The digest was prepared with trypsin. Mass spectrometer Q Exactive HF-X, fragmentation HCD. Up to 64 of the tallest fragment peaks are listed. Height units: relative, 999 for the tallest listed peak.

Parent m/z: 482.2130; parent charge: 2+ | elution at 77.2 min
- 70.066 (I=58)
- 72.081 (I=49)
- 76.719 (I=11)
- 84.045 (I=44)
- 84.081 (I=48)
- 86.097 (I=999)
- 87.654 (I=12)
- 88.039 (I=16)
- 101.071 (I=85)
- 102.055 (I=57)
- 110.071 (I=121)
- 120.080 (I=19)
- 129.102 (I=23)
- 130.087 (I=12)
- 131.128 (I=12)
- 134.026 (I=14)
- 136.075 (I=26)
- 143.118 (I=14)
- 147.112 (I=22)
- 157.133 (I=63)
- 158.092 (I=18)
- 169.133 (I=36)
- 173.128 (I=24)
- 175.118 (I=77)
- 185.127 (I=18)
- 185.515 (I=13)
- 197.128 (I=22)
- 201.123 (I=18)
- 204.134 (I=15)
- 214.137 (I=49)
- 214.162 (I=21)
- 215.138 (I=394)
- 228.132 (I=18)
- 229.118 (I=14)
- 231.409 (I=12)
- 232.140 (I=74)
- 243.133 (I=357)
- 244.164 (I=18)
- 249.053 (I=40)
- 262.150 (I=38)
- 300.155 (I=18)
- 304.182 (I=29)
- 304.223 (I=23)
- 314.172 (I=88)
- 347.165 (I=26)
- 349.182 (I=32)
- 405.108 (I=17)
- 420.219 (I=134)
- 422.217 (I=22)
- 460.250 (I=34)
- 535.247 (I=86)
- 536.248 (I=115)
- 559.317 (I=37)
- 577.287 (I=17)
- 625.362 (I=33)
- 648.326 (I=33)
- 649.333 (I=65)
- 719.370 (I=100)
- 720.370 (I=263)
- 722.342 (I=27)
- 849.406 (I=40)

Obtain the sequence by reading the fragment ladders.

The 2+ precursor at m/z 482.2130 corresponds to a neutral mass of 962.411 Da.

y series | from C-terminus | start H2O + H+ (19.018):
y1 175.118: +156.100 = R
y2 232.140: +57.022 = G
y3 347.165: +115.025 = D
y4 460.250: +113.085 = L/I
y5 559.317: +99.067 = V
Mass difference, last y ion to MH+: 404.10 = a stretch that the mass alone does not identify

Putting the steps together: {404.10}VLDGR. This is not a full sequence. Read L as L or I.

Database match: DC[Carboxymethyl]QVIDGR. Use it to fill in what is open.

DC[Carboxymethyl]Q weighs 404.100, for the gap of 404.10.
Its calculated mass is 962.413 Da, and the precursor gives 962.411.

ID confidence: 95%
Explained peaks: 72.081: Imm-V, 84.045: Imm-Q-NH3, 86.097: Imm-L/I, 88.039: a1, 101.071: Imm-Q, 158.092: y1-NH3, 175.118: y1, 232.140: y2, 249.053: a2, 347.165: y3, 405.108: b3, 460.250: y4, 559.317: y5
Likely also present: LEALDASSR (2+), giving 243.133: b2, 262.150: y2, 314.172: b3, 349.182: y3, 420.219: y4, 535.247: y5, 648.326: y6, 719.370: y7